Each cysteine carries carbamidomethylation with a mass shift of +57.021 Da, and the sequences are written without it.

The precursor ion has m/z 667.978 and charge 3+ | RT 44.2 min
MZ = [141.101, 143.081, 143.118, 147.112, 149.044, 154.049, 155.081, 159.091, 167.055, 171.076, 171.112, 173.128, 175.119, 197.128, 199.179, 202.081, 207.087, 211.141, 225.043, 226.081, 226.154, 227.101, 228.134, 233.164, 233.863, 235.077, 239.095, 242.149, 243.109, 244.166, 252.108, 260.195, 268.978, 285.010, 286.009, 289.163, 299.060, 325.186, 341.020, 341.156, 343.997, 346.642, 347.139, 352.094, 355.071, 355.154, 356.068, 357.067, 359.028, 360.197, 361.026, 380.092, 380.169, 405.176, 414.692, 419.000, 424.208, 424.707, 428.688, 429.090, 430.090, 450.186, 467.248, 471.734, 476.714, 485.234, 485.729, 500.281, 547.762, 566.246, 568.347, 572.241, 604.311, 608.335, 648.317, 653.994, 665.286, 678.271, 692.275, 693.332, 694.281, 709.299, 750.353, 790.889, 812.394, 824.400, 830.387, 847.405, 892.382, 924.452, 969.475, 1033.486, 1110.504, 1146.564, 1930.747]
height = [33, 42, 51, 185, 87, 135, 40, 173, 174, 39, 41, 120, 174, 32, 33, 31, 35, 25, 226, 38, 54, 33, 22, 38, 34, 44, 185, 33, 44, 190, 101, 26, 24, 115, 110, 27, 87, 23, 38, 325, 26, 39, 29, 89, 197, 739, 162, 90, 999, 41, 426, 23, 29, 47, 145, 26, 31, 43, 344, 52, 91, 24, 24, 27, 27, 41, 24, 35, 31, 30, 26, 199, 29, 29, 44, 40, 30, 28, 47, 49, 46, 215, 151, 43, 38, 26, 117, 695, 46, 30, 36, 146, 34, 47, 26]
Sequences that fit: {"[Carbamyl]-RDEAGHFLWPGFGENAR": "very likely, 90%"}
Chemical formula: C89H124N28O26
Monoisotopic mass: 2000.9242 Da
Matched intensity: 35%
Protein: Phosphoenolpyruvate carboxykinase [GTP], mitochondrial (PCK2, Q16822)
Position in protein: 537-553
Taxon: Homo sapiens
Neutral mass: 2000.912 Da
Assigned peaks:
m/z 159.09: immonium W
m/z 175.12: y_1
m/z 346.64: b_6-NH3(2+)
m/z 355.15: b_6(2+)
m/z 360.20: y_3
m/z 424.21: y_8(2+)
m/z 428.69: b_7(2+)
m/z 476.71: b_8-NH3(2+)
m/z 485.23: b_8(2+)
m/z 572.24: b_5
m/z 692.28: b_6-NH3
m/z 693.33: y_6
m/z 709.30: b_6
m/z 750.35: y_7
m/z 830.39: y_8-NH3
m/z 847.41: y_8
m/z 1033.49: y_9
m/z 1146.56: y_10

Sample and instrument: Sample from Homo sapiens. Experimental condition: material: lung tissue; clinical group: lung squamous cell carcinoma tumor; method: label-free LC-MS/MS, Q Exactive, basic reversed-phase fractionation; fraction: bRPLC fraction 02. The peptides result from digestion with trypsin. Fragmentation mode: HCD.